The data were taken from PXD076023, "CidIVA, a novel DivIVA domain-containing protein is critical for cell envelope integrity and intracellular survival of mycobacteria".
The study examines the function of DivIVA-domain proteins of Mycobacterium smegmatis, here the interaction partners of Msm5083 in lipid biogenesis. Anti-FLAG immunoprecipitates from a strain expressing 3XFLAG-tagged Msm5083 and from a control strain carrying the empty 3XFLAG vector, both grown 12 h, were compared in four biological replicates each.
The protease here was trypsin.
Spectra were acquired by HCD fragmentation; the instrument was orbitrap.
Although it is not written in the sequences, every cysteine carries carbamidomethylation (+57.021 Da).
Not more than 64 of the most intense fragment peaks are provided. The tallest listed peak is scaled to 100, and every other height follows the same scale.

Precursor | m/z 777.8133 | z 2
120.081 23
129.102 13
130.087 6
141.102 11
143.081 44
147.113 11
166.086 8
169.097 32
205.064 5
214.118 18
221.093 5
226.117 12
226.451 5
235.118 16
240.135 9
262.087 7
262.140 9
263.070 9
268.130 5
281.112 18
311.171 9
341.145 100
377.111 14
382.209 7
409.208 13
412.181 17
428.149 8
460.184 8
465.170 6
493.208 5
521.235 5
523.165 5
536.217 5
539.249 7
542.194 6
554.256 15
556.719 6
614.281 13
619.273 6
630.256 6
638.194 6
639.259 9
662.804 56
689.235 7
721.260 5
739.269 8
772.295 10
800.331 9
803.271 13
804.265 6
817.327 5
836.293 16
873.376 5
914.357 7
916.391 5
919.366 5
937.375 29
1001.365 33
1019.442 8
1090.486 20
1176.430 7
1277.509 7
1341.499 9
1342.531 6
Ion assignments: 166.09 -> y1, 281.11 -> y2, 428.15 -> y3, 542.19 -> y5, 689.24 -> y6, 803.27 -> y8, 1001.37 -> y10, 1341.50 -> y14, 143.08 -> b2, 214.12 -> b3, 311.17 -> b4, 382.21 -> b5, 554.26 -> b7, 739.27 -> y8-CH4SO, 937.38 -> y10-CH4SO, 1277.51 -> y14-CH4SO, 226.12 -> internal PAG, 240.14 -> internal AAP, 262.09 -> internal GGM(ox), 341.15 -> internal PAGD, 377.11 -> internal GGM(ox)D, 460.18 -> internal PTGGM(ox), 539.25 -> internal PAGDPT, 120.08 -> immonium F
Best match: AAAPAGDPTGGM(ox)GGM(ox)DF - high, 99%
PTMs: oxidation on M12 and oxidation on M15 | Matched intensity: 51% | Bonds covered: 11 of 16 | Order not shown by the fragments: G6-D7, P8-T9